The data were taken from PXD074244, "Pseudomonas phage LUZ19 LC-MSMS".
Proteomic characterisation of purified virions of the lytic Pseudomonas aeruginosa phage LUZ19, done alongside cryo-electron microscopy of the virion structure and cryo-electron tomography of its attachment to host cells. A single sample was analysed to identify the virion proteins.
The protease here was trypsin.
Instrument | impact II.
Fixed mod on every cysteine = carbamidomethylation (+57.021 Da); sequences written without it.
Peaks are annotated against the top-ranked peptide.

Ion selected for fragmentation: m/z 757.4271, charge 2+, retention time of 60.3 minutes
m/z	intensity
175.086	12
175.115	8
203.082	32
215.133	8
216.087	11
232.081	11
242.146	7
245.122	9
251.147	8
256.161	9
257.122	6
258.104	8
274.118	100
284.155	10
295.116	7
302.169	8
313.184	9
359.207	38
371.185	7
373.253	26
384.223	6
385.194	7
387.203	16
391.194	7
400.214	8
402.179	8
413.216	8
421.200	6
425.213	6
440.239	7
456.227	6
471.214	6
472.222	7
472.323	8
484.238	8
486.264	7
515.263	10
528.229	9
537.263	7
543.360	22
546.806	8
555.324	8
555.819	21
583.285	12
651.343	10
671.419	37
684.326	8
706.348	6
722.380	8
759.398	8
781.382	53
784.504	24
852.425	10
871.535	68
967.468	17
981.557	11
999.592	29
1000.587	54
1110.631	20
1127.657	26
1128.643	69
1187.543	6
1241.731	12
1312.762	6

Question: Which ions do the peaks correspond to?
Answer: 203.08 [b2] | 257.12 [internal QQ] | 274.12 [b3] | 313.18 [internal AIQ] | 359.21 [a4] | 373.25 [y3] | 384.22 [internal AAIQ] | 387.20 [b4] | 472.32 [y4] | 515.26 [b5] | 543.36 [y5] | 555.32 [y10-H2O++] | 555.82 [y10-NH3++] | 671.42 [y6] | 784.50 [y7] | 871.54 [y8] | 999.59 [y9] | 1110.63 [y10-NH3] | 1127.66 [y10]

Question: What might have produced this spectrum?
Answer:
* MAAIQQSLQAVVVR, probability 99%

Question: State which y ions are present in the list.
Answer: y3, y4, y5, y6, y7, y8, y9 and y10.

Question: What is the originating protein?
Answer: Head-tail connector protein (gp30, A9J7B4), residues 326 to 339.

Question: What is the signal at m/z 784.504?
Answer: The signal at m/z 784.504 corresponds to y7, namely the last 7 residues (LQAVVVR), charge 1+.